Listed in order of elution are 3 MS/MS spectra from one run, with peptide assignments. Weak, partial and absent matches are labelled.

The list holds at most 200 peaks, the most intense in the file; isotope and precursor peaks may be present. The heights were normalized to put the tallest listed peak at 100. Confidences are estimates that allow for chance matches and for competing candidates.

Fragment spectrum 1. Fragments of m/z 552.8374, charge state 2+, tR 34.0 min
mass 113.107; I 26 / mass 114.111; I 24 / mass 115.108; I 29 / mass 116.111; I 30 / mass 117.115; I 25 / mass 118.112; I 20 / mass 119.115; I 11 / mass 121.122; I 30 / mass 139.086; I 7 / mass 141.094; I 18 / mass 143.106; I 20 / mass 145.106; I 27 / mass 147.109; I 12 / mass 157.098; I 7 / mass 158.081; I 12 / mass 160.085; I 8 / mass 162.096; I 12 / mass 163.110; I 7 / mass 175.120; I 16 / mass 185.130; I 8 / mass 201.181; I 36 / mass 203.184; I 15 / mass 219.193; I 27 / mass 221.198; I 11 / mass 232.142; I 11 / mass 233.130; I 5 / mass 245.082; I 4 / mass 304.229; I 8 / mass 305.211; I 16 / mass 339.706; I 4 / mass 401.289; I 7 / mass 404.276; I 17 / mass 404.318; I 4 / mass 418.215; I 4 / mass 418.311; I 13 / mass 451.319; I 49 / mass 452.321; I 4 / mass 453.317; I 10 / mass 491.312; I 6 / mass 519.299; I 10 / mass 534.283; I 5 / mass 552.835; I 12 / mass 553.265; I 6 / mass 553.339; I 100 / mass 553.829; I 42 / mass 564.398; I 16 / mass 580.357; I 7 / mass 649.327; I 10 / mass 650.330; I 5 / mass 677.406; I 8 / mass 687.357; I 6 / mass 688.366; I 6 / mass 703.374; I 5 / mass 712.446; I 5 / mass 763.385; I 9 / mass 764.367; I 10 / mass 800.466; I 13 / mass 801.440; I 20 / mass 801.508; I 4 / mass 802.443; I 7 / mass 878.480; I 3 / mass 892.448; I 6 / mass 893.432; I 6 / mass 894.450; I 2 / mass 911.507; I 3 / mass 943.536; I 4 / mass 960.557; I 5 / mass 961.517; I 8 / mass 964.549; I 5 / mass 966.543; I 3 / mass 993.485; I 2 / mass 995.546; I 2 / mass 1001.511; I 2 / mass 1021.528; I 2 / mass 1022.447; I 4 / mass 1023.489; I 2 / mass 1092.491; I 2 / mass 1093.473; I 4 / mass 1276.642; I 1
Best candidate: no reliable match

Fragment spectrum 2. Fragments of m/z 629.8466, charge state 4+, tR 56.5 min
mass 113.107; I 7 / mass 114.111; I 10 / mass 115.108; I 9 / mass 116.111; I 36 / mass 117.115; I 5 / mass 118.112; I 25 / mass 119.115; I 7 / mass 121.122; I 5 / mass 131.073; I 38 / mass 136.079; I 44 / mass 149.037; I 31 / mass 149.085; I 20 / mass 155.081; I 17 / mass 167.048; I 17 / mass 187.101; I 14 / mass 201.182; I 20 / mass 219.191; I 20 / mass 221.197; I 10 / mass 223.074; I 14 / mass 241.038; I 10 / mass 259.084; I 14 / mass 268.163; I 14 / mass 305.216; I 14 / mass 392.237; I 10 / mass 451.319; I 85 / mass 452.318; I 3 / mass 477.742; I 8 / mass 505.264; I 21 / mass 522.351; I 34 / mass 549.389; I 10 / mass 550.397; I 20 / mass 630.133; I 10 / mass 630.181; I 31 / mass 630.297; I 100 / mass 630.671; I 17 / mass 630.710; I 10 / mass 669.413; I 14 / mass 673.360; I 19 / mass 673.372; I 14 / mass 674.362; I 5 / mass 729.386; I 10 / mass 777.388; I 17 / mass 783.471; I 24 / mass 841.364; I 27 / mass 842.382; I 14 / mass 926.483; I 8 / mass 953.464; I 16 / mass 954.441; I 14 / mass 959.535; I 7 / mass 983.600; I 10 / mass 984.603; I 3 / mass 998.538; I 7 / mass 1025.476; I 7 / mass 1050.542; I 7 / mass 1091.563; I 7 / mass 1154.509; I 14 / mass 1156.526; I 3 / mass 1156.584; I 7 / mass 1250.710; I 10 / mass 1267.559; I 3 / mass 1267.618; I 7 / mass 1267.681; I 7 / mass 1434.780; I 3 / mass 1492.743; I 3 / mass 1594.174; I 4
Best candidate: no peptide assigned

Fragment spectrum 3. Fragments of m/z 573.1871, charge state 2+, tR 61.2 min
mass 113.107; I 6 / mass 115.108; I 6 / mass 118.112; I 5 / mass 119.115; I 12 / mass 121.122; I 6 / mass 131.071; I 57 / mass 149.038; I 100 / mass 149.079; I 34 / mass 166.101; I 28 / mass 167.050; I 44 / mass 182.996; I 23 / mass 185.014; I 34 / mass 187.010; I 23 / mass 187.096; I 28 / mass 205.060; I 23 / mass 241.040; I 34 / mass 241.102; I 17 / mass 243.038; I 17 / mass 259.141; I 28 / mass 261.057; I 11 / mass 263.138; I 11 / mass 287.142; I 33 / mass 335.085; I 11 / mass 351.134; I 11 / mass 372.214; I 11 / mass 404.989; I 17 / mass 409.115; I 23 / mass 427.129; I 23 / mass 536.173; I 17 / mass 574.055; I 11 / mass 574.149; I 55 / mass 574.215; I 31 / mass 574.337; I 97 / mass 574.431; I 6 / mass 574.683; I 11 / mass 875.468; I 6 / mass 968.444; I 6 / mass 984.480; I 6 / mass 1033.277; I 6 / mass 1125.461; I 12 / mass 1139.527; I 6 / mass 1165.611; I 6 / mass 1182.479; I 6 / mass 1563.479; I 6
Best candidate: not identified

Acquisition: Origin (species): Homo sapiens. Sample conditions: strain: Calu-3; material: cells. Cleaved with trypsin. Analysis was carried out on TripleTOF 5600.